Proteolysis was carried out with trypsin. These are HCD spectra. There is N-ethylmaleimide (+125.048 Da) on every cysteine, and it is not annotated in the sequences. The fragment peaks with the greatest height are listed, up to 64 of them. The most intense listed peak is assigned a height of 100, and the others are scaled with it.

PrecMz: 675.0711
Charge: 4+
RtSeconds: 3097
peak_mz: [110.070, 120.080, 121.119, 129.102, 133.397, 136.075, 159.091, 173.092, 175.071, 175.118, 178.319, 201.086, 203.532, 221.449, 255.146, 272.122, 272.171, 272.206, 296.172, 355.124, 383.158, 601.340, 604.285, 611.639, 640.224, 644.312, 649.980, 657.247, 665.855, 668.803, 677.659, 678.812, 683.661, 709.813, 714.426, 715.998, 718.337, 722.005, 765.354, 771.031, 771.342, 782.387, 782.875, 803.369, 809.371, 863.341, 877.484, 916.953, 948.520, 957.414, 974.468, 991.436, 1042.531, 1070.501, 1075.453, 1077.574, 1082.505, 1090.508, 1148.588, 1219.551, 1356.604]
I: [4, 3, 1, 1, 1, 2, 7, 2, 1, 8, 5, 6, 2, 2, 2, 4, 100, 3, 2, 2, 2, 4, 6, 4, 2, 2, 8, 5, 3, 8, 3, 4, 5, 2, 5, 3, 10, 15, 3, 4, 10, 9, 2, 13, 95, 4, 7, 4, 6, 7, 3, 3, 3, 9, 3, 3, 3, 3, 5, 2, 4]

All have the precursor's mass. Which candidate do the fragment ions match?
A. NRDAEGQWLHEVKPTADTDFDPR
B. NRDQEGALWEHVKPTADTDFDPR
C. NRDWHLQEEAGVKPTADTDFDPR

Choice A (NRDAEGQWLHEVKPTADTDFDPR). The b and y ion matches total 18 for A, 16 for B and 14 for C.

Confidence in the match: confident, 99%
Ion assignments: 175.118 (y1); 272.171 (y2); 771.342 (b7); 957.414 (b8); 1070.501 (b9); 604.285 (b10++); 668.803 (b11++); 718.337 (b12++); 782.387 (b13++); 916.953 (b16++); 611.639 (b16+++); 974.468 (b17++); 649.980 (b17+++); 683.661 (b18+++); 1082.505 (b19++); 722.005 (b19+++); 771.031 (b20+++); 809.371 (b21+++); 255.146 (y2-NH3); 173.092 (int(TA)); 201.086 (int(AE)); 110.070 (immonium H); 120.080 (immonium F); 159.091 (immonium W)